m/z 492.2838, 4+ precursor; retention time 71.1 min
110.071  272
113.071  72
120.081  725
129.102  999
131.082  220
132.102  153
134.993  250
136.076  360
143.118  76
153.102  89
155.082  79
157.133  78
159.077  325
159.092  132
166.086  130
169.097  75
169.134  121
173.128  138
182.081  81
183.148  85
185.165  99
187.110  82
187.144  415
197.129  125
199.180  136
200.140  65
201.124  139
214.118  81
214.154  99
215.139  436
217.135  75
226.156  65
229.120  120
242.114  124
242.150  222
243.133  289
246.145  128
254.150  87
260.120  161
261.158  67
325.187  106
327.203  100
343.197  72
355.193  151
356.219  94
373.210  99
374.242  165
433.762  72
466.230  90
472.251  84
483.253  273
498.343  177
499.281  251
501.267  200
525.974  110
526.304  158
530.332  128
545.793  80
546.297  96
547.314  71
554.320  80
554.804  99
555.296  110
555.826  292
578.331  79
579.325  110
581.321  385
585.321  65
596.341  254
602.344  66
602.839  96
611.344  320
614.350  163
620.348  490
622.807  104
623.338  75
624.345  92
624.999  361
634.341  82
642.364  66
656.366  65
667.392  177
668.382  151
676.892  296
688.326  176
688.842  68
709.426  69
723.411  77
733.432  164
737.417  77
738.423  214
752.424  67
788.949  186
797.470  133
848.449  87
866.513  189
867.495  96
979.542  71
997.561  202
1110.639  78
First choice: TGTIQLLEIMKAHGVKNL
Match probability: 99%
Next best: n/a
Modifications: none
Theoretical neutral mass: 1965.1081 Da
Precursor mass error: -1.0 ppm
Intensity explained: 41%
Species: Homo sapiens
Annotated peaks: y(1) (132.102), y(2) (246.145), y(3) (374.242), y(5) (530.332), y(6) (667.392), y(7) (738.423), y(8) (866.513), y(8)++ (433.762), y(9) (997.561), y(9)++ (499.281), y(10) (1110.639), y(10)++ (555.826), y(11)++ (620.348), y(12)++ (676.892), y(13)++ (733.432), y(14)++ (797.470), b(2) (159.077), b(3) (260.120), b(4) (373.210), b(5) (501.267), b(6) (614.350), y(2)-NH3 (229.120), y(10)-NH3++ (547.314), y(11)-H2O++ (611.344), y(12)-NH3++ (668.382), y(14)-NH3++ (788.949), b(3)-H2O (242.114), b(4)-H2O (355.193), b(5)-H2O (483.253), b(6)-H2O (596.341), b(7)-H2O (709.426), a(2) (131.082), internal TIQ-H2O (325.187), internal TIQ (343.197), internal LLE (356.219), immonium H (110.071)

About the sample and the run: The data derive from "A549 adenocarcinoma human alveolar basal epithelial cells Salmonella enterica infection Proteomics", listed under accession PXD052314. Species in the dataset: Escherichia coli and Homo sapiens. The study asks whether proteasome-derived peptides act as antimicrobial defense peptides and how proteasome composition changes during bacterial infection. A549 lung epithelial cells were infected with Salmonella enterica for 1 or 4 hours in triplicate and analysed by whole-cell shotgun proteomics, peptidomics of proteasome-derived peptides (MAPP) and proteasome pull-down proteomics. Conditions of this sample: strain: A549; material: cells. Was there a digestion step? No, the peptides were measured without protease treatment. Instrument and fragmentation method: Orbitrap Exploris 480, HCD.